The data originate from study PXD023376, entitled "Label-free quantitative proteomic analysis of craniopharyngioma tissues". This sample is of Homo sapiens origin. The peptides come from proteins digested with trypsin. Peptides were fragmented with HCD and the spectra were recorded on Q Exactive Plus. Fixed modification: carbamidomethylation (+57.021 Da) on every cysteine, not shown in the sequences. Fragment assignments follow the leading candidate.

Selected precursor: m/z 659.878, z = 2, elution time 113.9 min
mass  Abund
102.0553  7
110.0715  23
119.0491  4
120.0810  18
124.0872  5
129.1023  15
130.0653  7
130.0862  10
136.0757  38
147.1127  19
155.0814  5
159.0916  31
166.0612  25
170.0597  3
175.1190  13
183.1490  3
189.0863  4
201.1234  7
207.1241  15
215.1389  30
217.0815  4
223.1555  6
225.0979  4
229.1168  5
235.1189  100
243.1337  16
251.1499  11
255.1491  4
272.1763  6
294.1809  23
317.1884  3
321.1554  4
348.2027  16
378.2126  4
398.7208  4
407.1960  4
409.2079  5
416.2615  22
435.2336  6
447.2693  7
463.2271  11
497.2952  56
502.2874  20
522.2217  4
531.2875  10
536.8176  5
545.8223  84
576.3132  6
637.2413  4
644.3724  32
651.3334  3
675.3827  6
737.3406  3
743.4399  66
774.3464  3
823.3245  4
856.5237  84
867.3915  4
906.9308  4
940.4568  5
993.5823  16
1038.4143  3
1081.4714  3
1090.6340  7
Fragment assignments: 175.12 -> y1+ +R, 416.26 -> y3+ +QL, 531.29 -> y4+ +D, 644.37 -> y5+ +L, 743.44 -> y6+ +V, 856.52 -> y7+ +L, 993.58 -> y8+ +H, 497.30 -> y8++, 1090.63 -> y9+ +P, 545.82 -> y9++, 229.12 -> b2+ +LD, 463.23 -> b4+ +PH, 576.31 -> b5+ +L, 675.38 -> b6+ +V, 536.82 -> y9-H2O++, 201.12 -> a2+, 435.23 -> a4+, 207.12 -> internal-PH-CO, 223.16 -> internal-HL-CO, 235.12 -> internal-PH, 251.15 -> internal-HL, 348.20 -> internal-PHL, 447.27 -> internal-PHLV, 110.07 -> immonium H
Leading candidate: LDPHLVLDQLR (high)
PTMs: none | Chemical formula: C59H99N17O17 | Calculated monoisotopic mass: 1317.7405 Da | Backbone bonds with an ion: 8 of 10 | Observed mass: 1317.741 Da | Order not fixed by the main ion series: L1-D2, Q9-L10